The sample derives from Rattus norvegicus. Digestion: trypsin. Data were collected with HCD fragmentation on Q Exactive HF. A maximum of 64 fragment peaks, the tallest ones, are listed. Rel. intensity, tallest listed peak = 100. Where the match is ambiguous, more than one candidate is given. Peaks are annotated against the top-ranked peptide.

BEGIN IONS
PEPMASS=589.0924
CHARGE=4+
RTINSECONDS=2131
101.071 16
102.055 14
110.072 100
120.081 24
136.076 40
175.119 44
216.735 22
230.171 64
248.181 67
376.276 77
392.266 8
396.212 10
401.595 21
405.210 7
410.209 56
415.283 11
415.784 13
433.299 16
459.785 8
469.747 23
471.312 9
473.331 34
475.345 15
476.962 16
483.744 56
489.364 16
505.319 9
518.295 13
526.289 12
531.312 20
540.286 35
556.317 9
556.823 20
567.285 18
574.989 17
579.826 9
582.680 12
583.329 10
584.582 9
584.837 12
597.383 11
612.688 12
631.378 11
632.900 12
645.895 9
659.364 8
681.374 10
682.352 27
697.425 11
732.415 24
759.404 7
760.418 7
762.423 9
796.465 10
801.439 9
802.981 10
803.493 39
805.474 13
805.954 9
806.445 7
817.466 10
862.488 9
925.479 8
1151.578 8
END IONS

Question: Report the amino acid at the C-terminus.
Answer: Arginine [R].

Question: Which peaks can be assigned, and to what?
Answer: {"230.171": "tag ion", "175.119": "y_1", "136.076": "imm(Y)", "401.595": "b_4³⁺", "531.312": "b_7³⁺", "567.285": "y_9-H2O²⁺", "574.989": "b_8³⁺", "476.962": "b_6³⁺", "102.055": "imm(E)", "518.295": "y_4", "584.837": "precursor-NH3⁴⁺", "612.688": "b_9³⁺", "631.378": "y_5", "796.465": "b_7²⁺", "762.423": "y_6", "584.582": "precursor-H2O⁴⁺", "1151.578": "y_9", "925.479": "y_7", "405.210": "y_3"}

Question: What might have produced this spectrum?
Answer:
1. (+229.16)-K(+229.16)EK(+229.16)EPEYMLLTER (0.99)

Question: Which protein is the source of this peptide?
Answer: Double-stranded RNA-binding protein Staufen homolog 1 (Stau1, Q66HP4), residues 276 to 288.

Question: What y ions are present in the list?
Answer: y1, y3, y4, y5, y6, y7 and y9.

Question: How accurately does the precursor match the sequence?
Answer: m/z (calc) = 589.0906; error = +3.1 ppm.